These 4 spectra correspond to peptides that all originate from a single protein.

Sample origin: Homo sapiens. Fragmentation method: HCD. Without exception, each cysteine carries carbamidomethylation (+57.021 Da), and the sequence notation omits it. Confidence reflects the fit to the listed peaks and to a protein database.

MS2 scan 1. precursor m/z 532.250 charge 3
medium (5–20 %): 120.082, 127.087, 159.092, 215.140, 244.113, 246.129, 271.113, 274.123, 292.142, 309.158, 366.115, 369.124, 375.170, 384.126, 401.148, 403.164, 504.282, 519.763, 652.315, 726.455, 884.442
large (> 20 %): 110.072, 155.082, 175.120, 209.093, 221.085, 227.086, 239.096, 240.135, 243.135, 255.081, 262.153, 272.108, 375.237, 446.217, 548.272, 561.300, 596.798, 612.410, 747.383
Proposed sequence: CIEPGPGHWGELSR 0.90
Annotation:
110.07	immonium H
127.09	PG-CO internal
155.08	PG internal
159.09	immonium W
175.12	y1
215.14	IE-CO internal
243.14	IE internal
246.13	a2
262.15	y2
274.12	b2
292.14	PGH internal
309.16	PGPG internal
375.17	a3
375.24	y3
403.16	b3
446.22	PGPGH internal
504.28	y4
519.76	y9²⁺
548.27	y10²⁺
561.30	y5
596.80	y11²⁺
652.32	y12-H2O²⁺
747.38	y6
884.44	y7

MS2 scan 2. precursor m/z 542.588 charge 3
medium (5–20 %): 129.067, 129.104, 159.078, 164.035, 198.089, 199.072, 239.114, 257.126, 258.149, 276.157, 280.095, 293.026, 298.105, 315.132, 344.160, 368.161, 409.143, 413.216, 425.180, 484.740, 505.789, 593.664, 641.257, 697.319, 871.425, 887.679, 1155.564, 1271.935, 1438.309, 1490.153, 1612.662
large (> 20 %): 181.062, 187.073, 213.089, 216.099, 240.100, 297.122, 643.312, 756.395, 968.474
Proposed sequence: SQQQGEPDLTEHEK 0.99
Annotation:
129.10	y1-H2O
159.08	GE-CO internal
187.07	GE internal
198.09	b2-H2O
199.07	b2-NH3
213.09	PD internal
216.10	b2
257.13	QQ internal
258.15	y2-H2O
276.16	y2
297.12	QGE-H2O internal
315.13	QGE internal
344.16	b3
368.16	TEH internal
413.22	y3
484.74	y8²⁺
641.26	b6-NH3
643.31	y5
697.32	y12-NH3²⁺
756.40	y6
871.43	y7
968.47	y8

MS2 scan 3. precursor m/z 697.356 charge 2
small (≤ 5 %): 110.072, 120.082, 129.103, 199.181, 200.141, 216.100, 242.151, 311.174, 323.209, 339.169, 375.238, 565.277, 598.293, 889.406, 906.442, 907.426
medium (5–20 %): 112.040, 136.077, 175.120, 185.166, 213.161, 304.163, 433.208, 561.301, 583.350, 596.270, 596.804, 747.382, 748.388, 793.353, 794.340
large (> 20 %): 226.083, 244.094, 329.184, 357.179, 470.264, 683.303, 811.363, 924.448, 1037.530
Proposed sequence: [+42.0106]-SNLLLQSYEER 0.99
Annotation:
136.08	immonium Y
175.12	y1
216.10	a2
226.08	b2-H2O
242.15	LQ internal
244.09	b2
304.16	y2
329.18	a3
339.17	b3-H2O
357.18	b3
433.21	y3
470.26	b4
583.35	b5
596.27	y4
683.30	y5
793.35	y6-H2O
794.34	y6-NH3
811.36	y6
906.44	y7-H2O
907.43	y7-NH3
924.45	y7
1037.53	y8

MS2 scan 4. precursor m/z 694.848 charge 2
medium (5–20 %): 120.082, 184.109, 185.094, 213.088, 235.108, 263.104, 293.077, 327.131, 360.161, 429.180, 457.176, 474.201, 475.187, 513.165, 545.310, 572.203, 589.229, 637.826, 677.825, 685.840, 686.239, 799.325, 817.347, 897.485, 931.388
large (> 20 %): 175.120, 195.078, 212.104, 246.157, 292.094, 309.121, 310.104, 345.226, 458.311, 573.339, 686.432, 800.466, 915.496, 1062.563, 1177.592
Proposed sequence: NPDFDNLDIVAR 0.99
Annotation:
120.08	immonium F
175.12	y1
184.11	a2
185.09	PD-CO internal
195.08	b2-NH3
212.10	b2
213.09	PD internal
235.11	DF-CO internal
246.16	y2
263.10	DF internal
309.12	b3-H2O
310.10	b3-NH3
327.13	b3
345.23	y3
360.16	PDF internal
457.18	b4-NH3
458.31	y4
474.20	b4
475.19	PDFD internal
572.20	b5-NH3
573.34	y5
589.23	b5
637.83	y11²⁺
685.84	p-H2O²⁺
686.24	b6-NH3
799.33	b7-NH3
800.47	y7
897.49	y8-H2O
915.50	y8
931.39	b8
1062.56	y9
1177.59	y10

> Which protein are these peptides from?
Coiled-coil domain-containing protein 97 (CCDC97, Q96F63).

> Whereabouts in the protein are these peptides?
CIEPGPGHWGELSR (17-30), SQQQGEPDLTEHEK (79-92), SNLLLQSYEER (221-231), NPDFDNLDIVAR (309-320).

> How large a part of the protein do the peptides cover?
15% (51 of 343 residues).